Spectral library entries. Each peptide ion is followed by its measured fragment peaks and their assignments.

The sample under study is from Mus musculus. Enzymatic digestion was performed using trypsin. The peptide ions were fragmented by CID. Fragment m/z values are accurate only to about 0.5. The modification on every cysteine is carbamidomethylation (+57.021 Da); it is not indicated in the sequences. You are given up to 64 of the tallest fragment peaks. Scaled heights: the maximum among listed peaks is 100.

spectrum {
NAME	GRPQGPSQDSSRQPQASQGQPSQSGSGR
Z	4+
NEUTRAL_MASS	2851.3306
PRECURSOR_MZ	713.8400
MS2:
- 376.32[7] (y4+)
- 379.27[4]
- 388.42[34] (y8++)
- 403.41[18]
- 463.21[13] (y5+)
- 472.34[5]
- 480.97[6]
- 493.31[5]
- 536.27[5]
- 560.14[9] (b16+++)
- 583.36[5]
- 589.17[5]
- 591.37[6] (y6+)
- 621.90[7]
- 626.02[9]
- 627.30[6]
- 631.95[12] (b18+++)
- 640.76[5]
- 646.65[8]
- 650.96[14] (b19+++)
- 651.59[7]
- 656.61[14]
- 677.50[5]
- 678.38[14] (y7+)
- 683.73[53]
- 684.54[9]
- 687.35[7]
- 688.05[14] (y14++)
- 691.55[16] (b13++)
- 692.31[6]
- 693.35[37] (b20+++)
- 694.01[92]
- 697.26[4]
- 705.18[4]
- 757.38[7] (y8-H2O+)
- 758.41[5]
- 775.39[100] (y8+)
- 776.39[40] (y8+ M+1)
- 777.39[14]
- 787.51[7]
- 797.69[9] (b23+++)
- 804.29[12] (b15++)
- 805.40[48] (y24+++)
- 806.39[18]
- 807.40[5]
- 826.82[4]
- 839.64[15] (b16++)
- 840.61[10]
- 868.54[5]
- 874.43[5]
- 883.34[7]
- 932.23[4]
- 933.07[5]
- 947.09[8] (b18++)
- 947.87[8]
- 948.60[4]
- 960.54[10] (y10+)
- 961.54[5] (y10+ M+1)
- 975.75[5]
- 1024.73[18]
- 1025.62[11]
- 1039.78[38] (b20++)
- 1040.54[22]
- 1041.21[9]
}
How sure: 99%

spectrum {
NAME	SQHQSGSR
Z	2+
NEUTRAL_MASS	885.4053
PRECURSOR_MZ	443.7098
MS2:
- 135.15[2]
- 164.11[2]
- 175.14[3] (y1+)
- 181.16[4]
- 199.12[6] (b2-NH3+)
- 216.15[14] (b2+)
- 226.18[6]
- 244.17[9] (y2-H2O+)
- 249.12[2]
- 250.21[2]
- 266.17[9]
- 267.21[2]
- 291.21[2]
- 309.23[2]
- 315.24[4]
- 318.11[5]
- 319.02[19]
- 327.38[6]
- 335.19[19] (b3-H2O+)
- 336.21[100] (y6++ or b3-NH3+)
- 336.85[24]
- 350.41[7]
- 353.21[13] (b3+)
- 354.22[3] (b3+ M+1)
- 370.15[2]
- 377.05[2]
- 384.09[2]
- 386.92[3]
- 391.13[3]
- 391.83[11]
- 395.48[2]
- 396.23[2]
- 400.14[4]
- 401.81[1]
- 405.35[3]
- 406.24[35] (y4+)
- 407.30[6] (y4+ M+1)
- 408.27[2]
- 408.99[4]
- 411.46[5]
- 413.11[2]
- 417.29[36]
- 417.89[10]
- 422.11[2]
- 425.24[12]
- 426.14[18]
- 426.95[5]
- 428.27[2]
- 431.68[2]
- 434.70[14] (prec-H2O++)
- 435.38[21]
- 481.22[9] (b4+)
- 482.19[3] (b4+ M+1)
- 516.26[4] (y5-H2O+)
- 517.22[7] (y5-NH3+)
- 518.15[2] (y5-NH3+ M+1)
- 534.23[48] (y5+)
- 535.22[11] (y5+ M+1)
- 568.23[3] (b5+)
- 569.23[2]
- 625.26[2] (b6+)
- 671.30[58] (y6+)
- 672.37[16] (y6+ M+1)
- 752.39[2]
}
How sure: 99%